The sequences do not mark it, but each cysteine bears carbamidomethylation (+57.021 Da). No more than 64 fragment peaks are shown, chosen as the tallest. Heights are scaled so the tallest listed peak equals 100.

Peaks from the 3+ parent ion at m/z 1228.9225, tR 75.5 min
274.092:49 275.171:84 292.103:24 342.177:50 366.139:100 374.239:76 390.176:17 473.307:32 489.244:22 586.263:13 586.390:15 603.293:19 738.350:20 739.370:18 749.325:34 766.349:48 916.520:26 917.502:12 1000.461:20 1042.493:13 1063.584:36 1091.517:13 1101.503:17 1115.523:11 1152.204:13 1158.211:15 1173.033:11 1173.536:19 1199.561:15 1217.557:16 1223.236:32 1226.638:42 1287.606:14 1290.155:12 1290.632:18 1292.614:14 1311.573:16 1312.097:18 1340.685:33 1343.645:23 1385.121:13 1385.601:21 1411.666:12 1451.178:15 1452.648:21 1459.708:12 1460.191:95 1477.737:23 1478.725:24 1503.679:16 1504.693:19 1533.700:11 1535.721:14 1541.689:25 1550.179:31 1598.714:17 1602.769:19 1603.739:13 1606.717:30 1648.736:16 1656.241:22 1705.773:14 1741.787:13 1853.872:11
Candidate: NVQFNYPHTSVTDVTQN[+0.9840]NFHNYFGGSEIVVAGK
ID confidence: 45%
Other possibilities: NVQFNYPHTSVTDVTQNN[+0.9840]FHNYFGGSEIVVAGK (confidence 45%); NVQFNYPHTSVTDVTQ[+0.9840]NNFHNYFGGSEIVVAGK (confidence 5%)
Too few site-determining ions to place the modification firmly.
Source protein: Inter-alpha-trypsin inhibitor heavy chain H2 (ITIH2, P19823) | Position in protein: 500-532 | Taxon: Homo sapiens | Measured neutral mass: 3683.746 Da
Fragment annotation under the best match:
275.171: y3
342.177: b3
374.239: y4
390.176: QFN internal
473.307: y5
489.244: b4
586.263: b5-NH3
586.390: y6
603.293: b5
738.350: a6
739.370: y14++
749.325: b6-NH3
766.349: b6
916.520: y10
1000.461: b8
1063.584: y11
1091.517: y20++
1101.503: b9
1173.033: b20++
1173.536: b20++ 13C
1199.561: y22++
1223.236: prec-NH3+++
1226.638: y12
1287.606: b11
1292.614: y24++
1311.573: b22++
1340.685: y13
1385.121: b23++
1411.666: y26++
1451.178: y27-H2O++
1459.708: y14-H2O
1460.191: y27++
1477.737: y14
1503.679: b13
1504.693: b13 13C
1550.179: b27++
1602.769: b14
1606.717: b28++
1656.241: b29++
1705.773: b30++
1853.872: y17

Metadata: This sample is of Homo sapiens origin. Recorded for this sample: material: depleted plasma; treatment: adalimumab; clinical group: axial spondyloarthritis, non-responder. Proteins were subjected to digestion with trypsin. Instrument | Q Exactive HF.